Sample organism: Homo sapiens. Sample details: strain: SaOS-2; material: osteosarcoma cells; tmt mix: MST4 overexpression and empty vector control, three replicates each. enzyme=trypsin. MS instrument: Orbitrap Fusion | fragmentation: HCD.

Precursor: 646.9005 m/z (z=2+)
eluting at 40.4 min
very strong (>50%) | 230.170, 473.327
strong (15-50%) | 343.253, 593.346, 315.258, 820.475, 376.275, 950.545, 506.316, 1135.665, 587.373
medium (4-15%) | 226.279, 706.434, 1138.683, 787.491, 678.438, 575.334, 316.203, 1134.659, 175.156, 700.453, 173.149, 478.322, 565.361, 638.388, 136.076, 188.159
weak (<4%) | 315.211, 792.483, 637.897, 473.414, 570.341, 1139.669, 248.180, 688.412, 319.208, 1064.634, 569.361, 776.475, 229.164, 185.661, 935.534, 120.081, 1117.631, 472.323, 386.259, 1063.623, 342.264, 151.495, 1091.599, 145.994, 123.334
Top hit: [TMT6plex]-IYSINPK[TMT6plex] 99%
Elemental formula: C55[13C]8H103N11[15N]2O15
Calculated monoisotopic mass: 1291.7906 Da
Error: -3.2 ppm
Intensity explained: 78%
Backbone bonds with an ion: 6 of 6
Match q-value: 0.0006
Protein match: PH-interacting protein (PHIP, Q8WWQ0)
Organism: Homo sapiens
Order not shown by the fragments: none
Peak labels: 376.275 = y1 | 473.327 = y2 | 587.373 = y3 | 700.453 = y4 | 787.491 = y5 | 950.545 = y6 | 343.253 = b1 | 506.316 = b2 | 593.346 = b3 | 706.434 = b4 | 820.475 = b5 | 569.361 = y3-18 | 570.341 = y3-17 | 575.334 = b3-18 | 315.258 = a1 | 478.322 = a2 | 678.438 = a4 | 792.483 = a5 | 637.897 = precursor-18^2+ | 638.388 = precursor-17^2+ | 136.076 = immonium Y | 230.170 = intact tag